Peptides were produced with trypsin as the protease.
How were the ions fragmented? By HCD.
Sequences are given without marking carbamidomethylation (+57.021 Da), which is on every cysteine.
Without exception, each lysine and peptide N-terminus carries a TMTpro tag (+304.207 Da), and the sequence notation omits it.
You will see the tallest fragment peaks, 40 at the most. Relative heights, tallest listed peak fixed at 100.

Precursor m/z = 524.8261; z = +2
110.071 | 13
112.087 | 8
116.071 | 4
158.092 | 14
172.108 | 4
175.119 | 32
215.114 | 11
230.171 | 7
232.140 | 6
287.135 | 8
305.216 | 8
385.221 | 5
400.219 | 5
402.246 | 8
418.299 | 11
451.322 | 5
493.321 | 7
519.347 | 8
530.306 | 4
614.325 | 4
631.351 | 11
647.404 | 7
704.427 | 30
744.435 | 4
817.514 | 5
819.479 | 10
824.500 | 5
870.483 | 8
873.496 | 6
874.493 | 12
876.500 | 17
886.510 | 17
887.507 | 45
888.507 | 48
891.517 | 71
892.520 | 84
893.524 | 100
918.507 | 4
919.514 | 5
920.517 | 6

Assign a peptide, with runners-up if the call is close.
LTQGIGR 0.99

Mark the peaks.
immonium R-NH3 112.087 | y1-NH3 158.092 | y1 175.119 | y2-NH3 215.114 | y2 232.140 | TQG internal 287.135 | tag ion 305.216 | y4-NH3 385.221 | TQGI internal 400.219 | y4 402.246 | b1 418.299 | b2 519.347 | y5 530.306 | y6-NH3 614.325 | y6 631.351 | b3 647.404 | b4 704.427 | b5 817.514